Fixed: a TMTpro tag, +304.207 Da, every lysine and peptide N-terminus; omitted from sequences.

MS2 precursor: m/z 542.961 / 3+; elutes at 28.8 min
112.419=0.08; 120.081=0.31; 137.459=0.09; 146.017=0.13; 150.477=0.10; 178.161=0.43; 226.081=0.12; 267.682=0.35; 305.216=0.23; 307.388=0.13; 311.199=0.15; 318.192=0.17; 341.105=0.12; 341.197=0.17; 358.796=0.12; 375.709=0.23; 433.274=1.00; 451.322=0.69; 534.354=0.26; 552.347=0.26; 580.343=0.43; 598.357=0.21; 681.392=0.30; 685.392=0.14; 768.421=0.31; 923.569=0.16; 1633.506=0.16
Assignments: 451.322 is y_1+, 598.357 is y_2+, 685.392 is y_3+, 433.274 is b_1+, 580.343 is b_2+, 681.392 is b_3+, 768.421 is b_4+, 552.347 is a_2+, 120.081 is immonium F, 305.216 is whole tag
Suggested sequence: QFTSSSSM[Oxidation]K (confident)
Mods: oxidation on M8
Chemical formula: C57[13C]14H117N13[15N]4O23S
Monoisotopic mass: 1625.8580 Da
Intensity explained: 57%
Bonds covered: 7 of 8

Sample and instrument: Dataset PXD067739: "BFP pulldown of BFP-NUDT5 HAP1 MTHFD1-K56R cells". Sampled organism(s): Homo sapiens. The sample: strain: HAP1; material: cells; genotype: MTHFD1 K56R; extract: BFP pulldown. Proteolysis was carried out with trypsin. Acquired on Orbitrap Fusion Lumos with HCD.